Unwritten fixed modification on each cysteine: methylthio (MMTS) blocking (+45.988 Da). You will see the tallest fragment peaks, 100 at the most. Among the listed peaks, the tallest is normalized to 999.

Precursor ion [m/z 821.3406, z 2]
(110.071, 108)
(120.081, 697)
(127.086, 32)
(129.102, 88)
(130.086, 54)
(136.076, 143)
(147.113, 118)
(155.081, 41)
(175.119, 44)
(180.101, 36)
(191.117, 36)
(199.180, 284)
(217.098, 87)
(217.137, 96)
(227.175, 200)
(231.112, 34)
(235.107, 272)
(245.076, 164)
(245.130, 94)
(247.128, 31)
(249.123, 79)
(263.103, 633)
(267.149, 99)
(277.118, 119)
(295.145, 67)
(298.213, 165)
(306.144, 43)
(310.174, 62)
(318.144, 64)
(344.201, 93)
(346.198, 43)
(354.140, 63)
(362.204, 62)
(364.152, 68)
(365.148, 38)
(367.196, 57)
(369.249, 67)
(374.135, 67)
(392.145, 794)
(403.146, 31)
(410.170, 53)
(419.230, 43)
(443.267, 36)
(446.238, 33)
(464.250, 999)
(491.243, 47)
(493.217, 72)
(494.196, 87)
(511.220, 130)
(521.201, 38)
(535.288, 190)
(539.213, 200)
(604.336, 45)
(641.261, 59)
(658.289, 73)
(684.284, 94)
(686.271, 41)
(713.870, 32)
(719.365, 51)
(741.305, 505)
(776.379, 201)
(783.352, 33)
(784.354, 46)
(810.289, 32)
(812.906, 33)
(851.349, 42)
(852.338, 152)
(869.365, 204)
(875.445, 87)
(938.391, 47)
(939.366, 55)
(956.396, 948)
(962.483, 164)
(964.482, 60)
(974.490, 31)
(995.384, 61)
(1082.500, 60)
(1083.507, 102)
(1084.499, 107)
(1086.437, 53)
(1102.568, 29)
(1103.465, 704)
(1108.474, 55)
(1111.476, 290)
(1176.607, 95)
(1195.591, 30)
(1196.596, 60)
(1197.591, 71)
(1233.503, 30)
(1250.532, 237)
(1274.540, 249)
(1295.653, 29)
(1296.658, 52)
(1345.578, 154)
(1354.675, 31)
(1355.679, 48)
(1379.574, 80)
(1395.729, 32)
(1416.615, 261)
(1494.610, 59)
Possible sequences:
* FDEFFSQGCAPGYK - confident
Mods: only the fixed ones
Chemical formula: C75H100N16O22S2
Explained intensity: 64%
Bonds covered: 13 of 13
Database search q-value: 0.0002
Neutral mass: 1640.667 Da
Residues whose order the peaks leave open: none
Ions assigned: 120.08 = imm. F | 127.09 = int PG-CO | 129.10 = y1-H2O | 130.09 = y1-NH3 | 136.08 = imm. Y | 147.11 = y1 | 155.08 = int PG | 235.11 = a2 | 245.08 = int DE | 249.12 = int EF-CO | 263.10 = b2 | 267.15 = int FF-CO | 277.12 = int EF | 295.15 = int FF | 310.17 = y2 | 318.14 = int PGY | 364.15 = a3 | 367.20 = y3 | 374.14 = b3-H2O | 392.15 = b3 | 446.24 = y4-H2O | 464.25 = y4 | 511.22 = a4 | 521.20 = b4-H2O | 535.29 = y5 | 539.21 = b4 | 684.28 = y6 | 741.31 = y7 | 852.34 = y8-NH3 | 869.37 = y8 | 938.39 = y9-H2O | 939.37 = y9-NH3 | 956.40 = y9 | 1086.44 = y10-NH3 | 1103.47 = y10 | 1233.50 = y11-NH3 | 1250.53 = y11 | 1379.57 = y12 | 1494.61 = y13

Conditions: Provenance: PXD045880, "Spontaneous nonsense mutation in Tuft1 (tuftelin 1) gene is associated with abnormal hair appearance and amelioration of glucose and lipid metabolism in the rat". The sample was prepared from Rattus norvegicus. Liver powder solubilised in 1% SDS, reduced with TCEP, alkylated with MMTS, SP4 cleanup, Lys-C/trypsin digestion, C18 desalting; 50 cm C18 nanoLC, 120 min gradient, Orbitrap Exploris 480 DDA with FAIMS (-40/-60 V). Sample details: strain: BXH6 recombinant inbred; material: liver; genotype: Tuft1 nonsense mutant. The proteins had been digested by trypsin. The instrument was Orbitrap Exploris 480, and the fragmentation method was HCD.